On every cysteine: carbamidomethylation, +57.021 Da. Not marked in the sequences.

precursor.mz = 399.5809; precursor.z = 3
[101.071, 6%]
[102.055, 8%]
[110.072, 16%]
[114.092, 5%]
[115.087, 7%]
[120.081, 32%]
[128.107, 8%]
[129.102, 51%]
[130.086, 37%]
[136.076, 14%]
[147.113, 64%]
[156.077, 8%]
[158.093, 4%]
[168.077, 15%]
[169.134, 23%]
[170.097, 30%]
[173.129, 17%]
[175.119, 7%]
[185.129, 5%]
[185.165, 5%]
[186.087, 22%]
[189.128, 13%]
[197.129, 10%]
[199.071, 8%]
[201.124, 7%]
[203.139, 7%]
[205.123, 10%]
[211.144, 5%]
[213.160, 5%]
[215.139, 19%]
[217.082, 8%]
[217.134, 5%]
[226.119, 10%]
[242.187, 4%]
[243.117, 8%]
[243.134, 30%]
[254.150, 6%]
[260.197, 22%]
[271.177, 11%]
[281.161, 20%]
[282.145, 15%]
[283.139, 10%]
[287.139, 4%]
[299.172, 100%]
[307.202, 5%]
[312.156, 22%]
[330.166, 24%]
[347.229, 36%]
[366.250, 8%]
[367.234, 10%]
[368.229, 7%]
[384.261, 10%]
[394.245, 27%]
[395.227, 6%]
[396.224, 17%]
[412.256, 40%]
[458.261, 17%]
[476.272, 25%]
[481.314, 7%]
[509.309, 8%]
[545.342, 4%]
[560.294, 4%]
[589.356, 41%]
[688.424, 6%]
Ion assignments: y1 (147.113); y2 (260.197); y3 (347.229); y4 (476.272); y5 (589.356); y6 (688.424); b2 (186.087); b3 (299.172); b4 (412.256); b5 (509.309); y1-H2O (129.102); y1-NH3 (130.086); y2-H2O (242.187); y4-H2O (458.261); b2-H2O (168.077); b3-H2O (281.161); b3-NH3 (282.145); b4-H2O (394.245); b4-NH3 (395.227); a1 (101.071); a2 (158.093); a3 (271.177); a4 (384.261); a5 (481.314); int PV-CO (169.134); int SL-CO (173.129); int VL-CO (185.165); int PV (197.129); int ES-H2O (199.071); int SL (201.124); int LP (211.144); int VL (213.160); int LE-CO (215.139); int ES (217.082); int LE (243.134); int LES-H2O (312.156); int LES (330.166); E immonium (102.055)
Assignment: QGLLPVLESLK, almost certain
Modifications: none
Monoisotopic mass: 1195.7176 Da
Mass error: +2.7 ppm
Matched intensity: 75%
Bond coverage: 9 of 10
Order not fixed by the main ion series: Q1-G2

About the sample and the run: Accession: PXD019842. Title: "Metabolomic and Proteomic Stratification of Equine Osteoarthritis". Derived from Equus caballus. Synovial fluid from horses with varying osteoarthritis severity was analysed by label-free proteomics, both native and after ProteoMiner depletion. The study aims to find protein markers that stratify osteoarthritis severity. Sample conditions: material: synovial fluid; extract: ProteoMiner depleted. Proteolysis was carried out with trypsin. Instrument | Q Exactive.